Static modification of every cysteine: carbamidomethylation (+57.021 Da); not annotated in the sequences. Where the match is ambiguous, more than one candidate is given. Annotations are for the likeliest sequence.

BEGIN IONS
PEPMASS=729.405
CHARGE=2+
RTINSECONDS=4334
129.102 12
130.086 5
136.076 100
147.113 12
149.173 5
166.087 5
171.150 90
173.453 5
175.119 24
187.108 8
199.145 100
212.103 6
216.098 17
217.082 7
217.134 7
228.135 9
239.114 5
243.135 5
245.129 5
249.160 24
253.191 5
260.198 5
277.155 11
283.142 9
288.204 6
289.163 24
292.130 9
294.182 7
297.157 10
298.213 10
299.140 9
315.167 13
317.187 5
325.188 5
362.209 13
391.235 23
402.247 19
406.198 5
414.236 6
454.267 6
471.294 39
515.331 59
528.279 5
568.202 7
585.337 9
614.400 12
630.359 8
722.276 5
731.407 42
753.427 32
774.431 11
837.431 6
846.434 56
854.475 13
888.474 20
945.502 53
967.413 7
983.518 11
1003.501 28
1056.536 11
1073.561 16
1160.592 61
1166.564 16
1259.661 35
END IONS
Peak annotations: 171.150 a2, 175.119 y1, 187.108 int VS, 199.145 b2, 216.098 int SQ, 217.082 int DT, 228.135 int QV, 288.204 y2, 297.157 int VSQ-18, 298.213 b3, 315.167 int VSQ, 414.236 int VVSQ, 515.331 y4, 528.279 y9-18(2+), 630.359 y5, 731.407 y6, 846.434 y7, 945.502 y8, 1056.536 y9-17, 1073.561 y9, 1160.592 y10, 1259.661 y11
Proposed peptides:
1. VVVSQVDTDNIIR (99%)
Chemical formula: C62H108N18O22
Theoretical neutral mass: 1456.7886 Da
Matched intensity: 53%
Cleavages seen: 10 of 12
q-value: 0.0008
Species: Fusobacterium nucleatum
Order taken from the database: N10-I11

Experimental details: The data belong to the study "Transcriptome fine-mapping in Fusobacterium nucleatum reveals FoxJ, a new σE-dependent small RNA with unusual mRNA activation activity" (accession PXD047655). The sample comes from Fusobacterium nucleatum subsp. nucleatum ATCC 23726. Recorded for this sample: strain: ATCC 23726; material: cells; genome: NZ_CP028109.1. Proteolysis: trypsin. Which instrument and fragmentation? Orbitrap Fusion and HCD.